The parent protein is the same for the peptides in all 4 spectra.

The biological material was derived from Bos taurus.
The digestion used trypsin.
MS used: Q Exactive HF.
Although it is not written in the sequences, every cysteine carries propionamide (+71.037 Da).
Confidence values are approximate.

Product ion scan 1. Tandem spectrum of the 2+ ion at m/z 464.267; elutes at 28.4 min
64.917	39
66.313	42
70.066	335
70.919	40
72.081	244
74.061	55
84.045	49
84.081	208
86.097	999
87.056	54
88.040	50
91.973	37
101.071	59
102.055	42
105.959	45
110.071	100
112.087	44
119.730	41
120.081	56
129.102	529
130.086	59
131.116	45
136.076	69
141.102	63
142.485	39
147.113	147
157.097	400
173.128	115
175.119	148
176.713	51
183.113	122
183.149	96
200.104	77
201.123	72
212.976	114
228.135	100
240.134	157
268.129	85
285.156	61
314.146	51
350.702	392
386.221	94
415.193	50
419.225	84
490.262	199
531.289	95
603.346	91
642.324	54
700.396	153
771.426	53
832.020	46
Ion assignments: 147.113 is y1, 419.225 is y4, 490.262 is y5, 603.346 is y6, 700.396 is y7, 350.702 is y7(2+), 386.221 is y8(2+), 157.097 is b2, 228.135 is b3, 130.086 is y1-NH3, 129.102 is a2, 70.066 is imm. P, 72.081 is imm. V, 74.061 is imm. T, 84.081 is imm. K-NH3, 86.097 is imm. L/I, 87.056 is imm. N
Matches:
* GVAPLAGTNK (prob. 99%)

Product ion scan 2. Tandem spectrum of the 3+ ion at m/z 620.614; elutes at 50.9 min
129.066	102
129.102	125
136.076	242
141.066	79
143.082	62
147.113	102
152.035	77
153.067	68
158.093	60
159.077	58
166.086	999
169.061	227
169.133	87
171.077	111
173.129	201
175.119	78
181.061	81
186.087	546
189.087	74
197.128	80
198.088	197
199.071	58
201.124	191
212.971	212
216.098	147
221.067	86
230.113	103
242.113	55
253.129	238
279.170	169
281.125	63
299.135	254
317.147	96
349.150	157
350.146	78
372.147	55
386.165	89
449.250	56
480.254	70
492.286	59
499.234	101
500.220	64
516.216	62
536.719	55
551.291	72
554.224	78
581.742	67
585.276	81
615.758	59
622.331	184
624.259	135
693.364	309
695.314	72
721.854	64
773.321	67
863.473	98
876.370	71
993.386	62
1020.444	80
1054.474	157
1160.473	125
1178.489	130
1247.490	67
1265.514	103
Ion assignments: 166.086 is y1, 279.170 is y2, 186.087 is b2, 349.150 is b3, 585.276 is b5, 876.370 is b8, 554.224 is b11(2+), 1178.489 is b12, 1265.514 is b13, 1054.474 is y11-NH3, 169.061 is b2-NH3, 386.165 is b7-H2O(2+), 1160.473 is b12-H2O, 624.259 is b13-H2O(2+), 158.093 is a2, 141.066 is int. SA-H2O, 159.077 is int. SA, 171.077 is int. ST-H2O, 173.129 is int. SL-CO, 189.087 is int. ST, 198.088 is int. QS-H2O, 201.124 is int. SL, 216.098 is int. QS, 230.113 is int. TQ, 299.135 is int. STQ-H2O, 317.147 is int. STQ, 136.076 is imm. Y
Matches:
* GQYVHM(ox)GSSGSASTQSLF (prob. 98%)

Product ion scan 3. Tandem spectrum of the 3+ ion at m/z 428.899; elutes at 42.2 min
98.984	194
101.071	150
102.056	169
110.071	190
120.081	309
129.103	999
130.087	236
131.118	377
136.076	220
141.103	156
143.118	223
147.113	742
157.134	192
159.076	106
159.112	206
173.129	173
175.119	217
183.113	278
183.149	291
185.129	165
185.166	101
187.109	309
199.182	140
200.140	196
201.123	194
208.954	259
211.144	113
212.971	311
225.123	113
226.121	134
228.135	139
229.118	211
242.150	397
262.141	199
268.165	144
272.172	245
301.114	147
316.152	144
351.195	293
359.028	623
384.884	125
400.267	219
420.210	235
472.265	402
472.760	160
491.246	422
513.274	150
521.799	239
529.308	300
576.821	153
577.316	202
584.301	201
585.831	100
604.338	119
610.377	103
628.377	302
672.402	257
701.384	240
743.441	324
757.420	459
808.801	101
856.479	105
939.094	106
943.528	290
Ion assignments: 147.113 is y1, 262.141 is y2, 420.210 is y4, 491.246 is y5, 604.338 is y6, 701.384 is y7, 351.195 is y7(2+), 229.118 is b2, 513.274 is b5, 584.301 is b6, 129.103 is y1-H2O, 130.087 is y1-NH3, 201.123 is a2, 228.135 is int. GVA, 242.150 is int. LAG, 268.165 is int. VAP, 301.114 is int. DQG, 101.071 is imm. Q
Matches:
* LDQGVAPLAGTN(deam)K (prob. 99%)

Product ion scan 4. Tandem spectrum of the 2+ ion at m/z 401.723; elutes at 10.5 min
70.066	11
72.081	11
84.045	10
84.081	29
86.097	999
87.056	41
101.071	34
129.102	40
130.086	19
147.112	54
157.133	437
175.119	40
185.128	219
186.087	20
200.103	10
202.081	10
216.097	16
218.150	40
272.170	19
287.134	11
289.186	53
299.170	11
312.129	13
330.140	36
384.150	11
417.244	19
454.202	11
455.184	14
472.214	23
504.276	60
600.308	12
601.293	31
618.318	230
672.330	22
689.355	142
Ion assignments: 147.112 is y1, 218.150 is y2, 289.186 is y3, 417.244 is y4, 504.276 is y5, 618.318 is y6, 689.355 is y7, 185.128 is b2, 299.170 is b3, 129.102 is y1-H2O, 130.086 is y1-NH3, 600.308 is y6-H2O, 601.293 is y6-NH3, 672.330 is y7-NH3, 157.133 is a2, 186.087 is int. AN, 200.103 is int. QA, 202.081 is int. NS, 216.097 is int. SQ, 287.134 is int. SQA, 312.129 is int. NSQ-H2O, 330.140 is int. NSQ, 84.045 is imm. Q-NH3, 84.081 is imm. K-NH3, 86.097 is imm. L/I, 87.056 is imm. N, 101.071 is imm. Q
Matches:
* LANSQAAK (prob. 99%)

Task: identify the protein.
Fructose-bisphosphate aldolase B (ALDOB, Q3T0S5).

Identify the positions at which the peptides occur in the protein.
LDQGVAPLAGTNK (109-121), GVAPLAGTNK (112-121), LANSQAAK (333-340), GQYVHMGSSGSASTQSLF (341-358).

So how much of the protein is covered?
39 of 364 residues covered (11%).